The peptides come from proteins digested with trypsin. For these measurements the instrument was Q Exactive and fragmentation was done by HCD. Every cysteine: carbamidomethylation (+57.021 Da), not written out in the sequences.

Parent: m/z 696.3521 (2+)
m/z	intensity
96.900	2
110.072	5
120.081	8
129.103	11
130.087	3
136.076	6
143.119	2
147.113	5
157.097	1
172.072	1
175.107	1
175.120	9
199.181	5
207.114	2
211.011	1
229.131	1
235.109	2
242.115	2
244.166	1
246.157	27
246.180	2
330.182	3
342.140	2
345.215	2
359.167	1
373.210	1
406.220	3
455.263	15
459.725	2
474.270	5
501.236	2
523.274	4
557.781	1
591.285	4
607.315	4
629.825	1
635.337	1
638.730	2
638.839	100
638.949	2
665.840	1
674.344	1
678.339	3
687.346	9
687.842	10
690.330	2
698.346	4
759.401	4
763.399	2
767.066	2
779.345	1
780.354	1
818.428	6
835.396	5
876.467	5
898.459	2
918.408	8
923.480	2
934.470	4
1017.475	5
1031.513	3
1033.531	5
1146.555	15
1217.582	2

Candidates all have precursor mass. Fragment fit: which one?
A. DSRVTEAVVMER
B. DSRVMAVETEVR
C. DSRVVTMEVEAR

C

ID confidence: 99%
Fragment annotation: 638.839: y11++; 246.157: y2; 1146.555: b10; 687.842: precursor-NH3++; 687.346: precursor-H2O++; 175.120: y1; 1033.531: y9; 474.270: y4; 835.396: y7; 934.470: y8; 342.140: b3-NH3; 1217.582: b11; 459.725: b8++; 629.825: y11-H2O++; 229.131: y2-NH3; 359.167: b3